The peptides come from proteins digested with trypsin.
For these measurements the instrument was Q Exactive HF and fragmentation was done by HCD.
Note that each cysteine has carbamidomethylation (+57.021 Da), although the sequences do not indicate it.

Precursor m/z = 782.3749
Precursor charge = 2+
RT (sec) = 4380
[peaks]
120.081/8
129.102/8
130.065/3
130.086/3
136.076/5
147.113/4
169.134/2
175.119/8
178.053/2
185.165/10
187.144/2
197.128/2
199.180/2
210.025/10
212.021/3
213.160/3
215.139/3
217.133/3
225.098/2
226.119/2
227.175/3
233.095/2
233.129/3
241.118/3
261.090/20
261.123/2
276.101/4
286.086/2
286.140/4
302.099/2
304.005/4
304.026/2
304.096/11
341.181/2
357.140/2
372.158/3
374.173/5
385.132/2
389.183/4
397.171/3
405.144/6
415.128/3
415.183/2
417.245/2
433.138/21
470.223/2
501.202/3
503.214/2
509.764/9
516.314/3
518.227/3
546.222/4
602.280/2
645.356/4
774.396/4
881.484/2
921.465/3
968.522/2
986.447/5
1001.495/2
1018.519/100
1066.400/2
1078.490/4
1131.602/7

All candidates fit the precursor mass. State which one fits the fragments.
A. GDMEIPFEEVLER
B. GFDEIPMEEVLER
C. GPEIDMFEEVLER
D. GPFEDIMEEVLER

Option A.

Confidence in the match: 99%
Ion assignments: 175.12 is y1, 417.25 is y3, 516.31 is y4, 645.36 is y5, 774.40 is y6, 921.47 is y7, 1018.52 is y8, 509.76 is y8++, 1131.60 is y9, 304.10 is b3, 433.14 is b4, 546.22 is b5, 1001.50 is y8-NH3, 286.09 is b3-H2O, 415.13 is b4-H2O, 276.10 is a3, 405.14 is a4, 518.23 is a5, 185.17 is VL-CO internal, 213.16 is VL internal, 233.10 is ME-CO internal, 261.09 is ME internal, 374.17 is MEI internal, 503.21 is PFEE internal, 602.28 is PFEEV internal, 120.08 is immonium F